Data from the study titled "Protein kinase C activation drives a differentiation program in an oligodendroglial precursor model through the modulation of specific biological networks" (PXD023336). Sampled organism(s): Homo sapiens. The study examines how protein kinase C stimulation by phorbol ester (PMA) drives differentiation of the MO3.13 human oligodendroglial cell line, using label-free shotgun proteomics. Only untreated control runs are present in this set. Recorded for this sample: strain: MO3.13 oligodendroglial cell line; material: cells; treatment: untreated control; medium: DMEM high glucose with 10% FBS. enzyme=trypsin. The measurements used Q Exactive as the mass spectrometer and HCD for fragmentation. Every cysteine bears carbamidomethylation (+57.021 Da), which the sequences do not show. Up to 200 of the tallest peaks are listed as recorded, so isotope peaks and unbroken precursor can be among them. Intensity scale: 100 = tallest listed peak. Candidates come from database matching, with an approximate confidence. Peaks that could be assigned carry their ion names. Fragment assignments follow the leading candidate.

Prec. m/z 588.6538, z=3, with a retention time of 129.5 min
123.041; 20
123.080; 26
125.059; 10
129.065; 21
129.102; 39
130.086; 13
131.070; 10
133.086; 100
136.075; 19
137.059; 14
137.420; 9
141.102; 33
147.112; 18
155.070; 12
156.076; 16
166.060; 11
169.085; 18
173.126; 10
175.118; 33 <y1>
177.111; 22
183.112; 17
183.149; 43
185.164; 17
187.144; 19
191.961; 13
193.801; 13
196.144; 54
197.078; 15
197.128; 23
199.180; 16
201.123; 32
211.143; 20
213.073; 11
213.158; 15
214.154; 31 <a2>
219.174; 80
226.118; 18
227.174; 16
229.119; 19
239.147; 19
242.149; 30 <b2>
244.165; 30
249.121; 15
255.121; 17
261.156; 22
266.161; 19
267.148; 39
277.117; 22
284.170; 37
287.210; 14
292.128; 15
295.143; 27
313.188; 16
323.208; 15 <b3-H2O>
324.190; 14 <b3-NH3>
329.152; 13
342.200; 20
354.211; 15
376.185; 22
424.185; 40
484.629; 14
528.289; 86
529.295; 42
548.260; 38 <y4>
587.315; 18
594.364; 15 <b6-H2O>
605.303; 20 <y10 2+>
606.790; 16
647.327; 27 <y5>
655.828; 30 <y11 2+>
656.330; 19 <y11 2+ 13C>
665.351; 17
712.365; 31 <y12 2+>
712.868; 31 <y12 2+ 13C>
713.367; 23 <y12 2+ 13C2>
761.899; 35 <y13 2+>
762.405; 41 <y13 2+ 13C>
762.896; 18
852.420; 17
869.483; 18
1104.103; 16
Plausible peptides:
#1 QIVLTGILEQVVNCR with a sodium ion in place of a proton (+21.982 Da) (unlocalised) (prob. 90%)
From protein: Vacuolar protein sorting-associated protein 35 (VPS35, Q96QK1)
Protein positions: 240-254
Measured neutral mass: 1762.940 Da